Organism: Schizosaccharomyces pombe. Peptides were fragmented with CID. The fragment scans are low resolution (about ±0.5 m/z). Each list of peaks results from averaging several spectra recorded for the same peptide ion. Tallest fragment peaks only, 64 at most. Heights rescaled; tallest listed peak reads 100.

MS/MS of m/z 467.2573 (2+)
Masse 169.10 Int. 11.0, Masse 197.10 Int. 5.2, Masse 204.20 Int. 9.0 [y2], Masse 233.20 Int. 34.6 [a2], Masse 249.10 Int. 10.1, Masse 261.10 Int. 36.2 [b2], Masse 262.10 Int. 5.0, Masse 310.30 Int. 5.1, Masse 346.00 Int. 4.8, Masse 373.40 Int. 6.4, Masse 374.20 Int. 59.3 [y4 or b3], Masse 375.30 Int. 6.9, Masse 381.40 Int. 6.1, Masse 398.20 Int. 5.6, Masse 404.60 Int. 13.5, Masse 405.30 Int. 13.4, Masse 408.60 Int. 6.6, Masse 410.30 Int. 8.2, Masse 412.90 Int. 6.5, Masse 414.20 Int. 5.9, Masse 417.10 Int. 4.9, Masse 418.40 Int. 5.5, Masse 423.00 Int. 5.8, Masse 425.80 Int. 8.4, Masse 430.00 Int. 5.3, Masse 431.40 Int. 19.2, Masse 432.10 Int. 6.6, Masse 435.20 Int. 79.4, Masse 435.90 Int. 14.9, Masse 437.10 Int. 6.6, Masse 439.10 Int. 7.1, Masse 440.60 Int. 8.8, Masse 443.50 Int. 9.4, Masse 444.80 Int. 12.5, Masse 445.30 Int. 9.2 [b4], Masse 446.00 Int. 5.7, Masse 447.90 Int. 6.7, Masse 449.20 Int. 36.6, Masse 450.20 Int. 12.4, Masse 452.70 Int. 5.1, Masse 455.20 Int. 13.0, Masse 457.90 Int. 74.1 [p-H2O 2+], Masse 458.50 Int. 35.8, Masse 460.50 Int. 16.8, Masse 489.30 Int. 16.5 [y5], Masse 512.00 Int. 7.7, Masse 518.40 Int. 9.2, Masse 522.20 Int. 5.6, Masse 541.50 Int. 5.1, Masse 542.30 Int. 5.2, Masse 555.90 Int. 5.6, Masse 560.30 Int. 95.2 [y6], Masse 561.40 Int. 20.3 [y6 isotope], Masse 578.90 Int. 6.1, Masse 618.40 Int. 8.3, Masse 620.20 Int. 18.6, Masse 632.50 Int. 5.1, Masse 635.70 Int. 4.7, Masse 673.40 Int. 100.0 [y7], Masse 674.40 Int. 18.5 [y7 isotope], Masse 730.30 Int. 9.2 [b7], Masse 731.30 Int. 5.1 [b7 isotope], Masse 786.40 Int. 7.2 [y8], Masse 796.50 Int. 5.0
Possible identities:
- M[+15.9949]LLADAVGK (confidence 99%)
Mods: oxidation on M1 | Formula: C40H72N10O13S | Calculated mass: 932.5001 Da | Bonds covered: 5 of 8 | Species: Schizosaccharomyces pombe